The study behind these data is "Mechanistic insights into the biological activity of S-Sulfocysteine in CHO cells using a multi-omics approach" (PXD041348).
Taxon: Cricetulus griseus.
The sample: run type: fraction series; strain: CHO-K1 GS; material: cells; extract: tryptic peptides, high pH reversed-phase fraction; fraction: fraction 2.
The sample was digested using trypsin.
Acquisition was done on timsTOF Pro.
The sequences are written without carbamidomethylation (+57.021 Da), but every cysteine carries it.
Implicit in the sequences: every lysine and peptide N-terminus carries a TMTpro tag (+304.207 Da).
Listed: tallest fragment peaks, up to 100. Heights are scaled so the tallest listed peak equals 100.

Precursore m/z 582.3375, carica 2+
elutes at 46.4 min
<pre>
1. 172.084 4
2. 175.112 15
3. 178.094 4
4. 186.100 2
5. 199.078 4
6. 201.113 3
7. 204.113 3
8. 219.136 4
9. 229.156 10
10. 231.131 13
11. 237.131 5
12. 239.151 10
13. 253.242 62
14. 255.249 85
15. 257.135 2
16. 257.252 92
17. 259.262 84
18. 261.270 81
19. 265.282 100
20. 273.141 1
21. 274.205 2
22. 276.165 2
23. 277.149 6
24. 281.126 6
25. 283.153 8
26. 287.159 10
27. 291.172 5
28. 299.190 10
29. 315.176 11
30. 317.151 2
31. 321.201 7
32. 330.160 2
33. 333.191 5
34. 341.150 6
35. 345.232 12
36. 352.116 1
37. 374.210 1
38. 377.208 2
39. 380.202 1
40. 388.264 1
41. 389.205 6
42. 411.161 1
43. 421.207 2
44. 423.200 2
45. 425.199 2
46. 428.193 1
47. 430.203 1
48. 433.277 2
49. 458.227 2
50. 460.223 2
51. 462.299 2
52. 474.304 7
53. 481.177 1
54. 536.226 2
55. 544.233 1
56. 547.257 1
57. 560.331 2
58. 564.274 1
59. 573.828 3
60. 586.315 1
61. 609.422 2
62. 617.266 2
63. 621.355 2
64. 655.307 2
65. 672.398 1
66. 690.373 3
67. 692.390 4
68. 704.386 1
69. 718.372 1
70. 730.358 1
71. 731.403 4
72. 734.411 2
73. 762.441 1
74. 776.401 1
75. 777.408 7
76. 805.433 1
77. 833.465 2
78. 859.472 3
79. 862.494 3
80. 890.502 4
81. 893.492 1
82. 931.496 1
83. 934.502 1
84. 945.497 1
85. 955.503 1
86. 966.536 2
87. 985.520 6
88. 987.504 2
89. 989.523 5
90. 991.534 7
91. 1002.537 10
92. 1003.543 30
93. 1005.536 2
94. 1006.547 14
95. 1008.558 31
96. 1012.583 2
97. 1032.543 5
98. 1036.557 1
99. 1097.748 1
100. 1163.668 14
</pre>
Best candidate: QQESLVR [good]
Modified residues: only the fixed ones
Error: -2.3 ppm
Explained intensity: 5%
Bonds covered: 4 of 6
Neutral mass: 1162.660 Da
Order not fixed by the main ion series: Q2-E3, V6-R7
Peak assignments: b1 at 433.28 | y4 at 474.30 | precursor-NH3²⁺ at 573.83 | y5-NH3 at 586.32 | b3 at 690.37 | y6 at 731.40 | b4 at 777.41 | a5 at 862.49 | b5 at 890.50 | precursor at 1163.67